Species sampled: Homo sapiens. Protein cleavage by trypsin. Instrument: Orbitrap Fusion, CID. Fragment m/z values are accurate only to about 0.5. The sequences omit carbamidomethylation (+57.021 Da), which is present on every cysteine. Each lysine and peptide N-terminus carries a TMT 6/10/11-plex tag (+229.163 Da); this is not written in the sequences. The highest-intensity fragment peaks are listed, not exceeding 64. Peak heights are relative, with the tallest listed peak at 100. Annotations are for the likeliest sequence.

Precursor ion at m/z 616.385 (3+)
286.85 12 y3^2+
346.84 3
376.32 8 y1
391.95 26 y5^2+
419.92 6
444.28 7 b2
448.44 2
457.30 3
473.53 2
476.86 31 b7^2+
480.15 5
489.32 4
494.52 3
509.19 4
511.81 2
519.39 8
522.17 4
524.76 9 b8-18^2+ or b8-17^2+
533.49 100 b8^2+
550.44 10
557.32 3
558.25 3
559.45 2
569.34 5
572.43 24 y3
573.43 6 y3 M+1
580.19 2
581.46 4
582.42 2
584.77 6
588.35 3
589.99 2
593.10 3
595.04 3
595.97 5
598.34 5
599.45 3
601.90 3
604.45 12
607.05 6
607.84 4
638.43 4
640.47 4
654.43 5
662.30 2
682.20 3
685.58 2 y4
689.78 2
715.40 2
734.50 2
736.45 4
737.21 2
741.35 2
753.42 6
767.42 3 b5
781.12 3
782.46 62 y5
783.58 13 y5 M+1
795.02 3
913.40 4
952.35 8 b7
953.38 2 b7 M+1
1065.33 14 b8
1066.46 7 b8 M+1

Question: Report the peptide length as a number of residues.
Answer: It contains 13 residues.

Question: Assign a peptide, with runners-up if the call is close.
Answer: TIPPEANIPIPVK - 0.99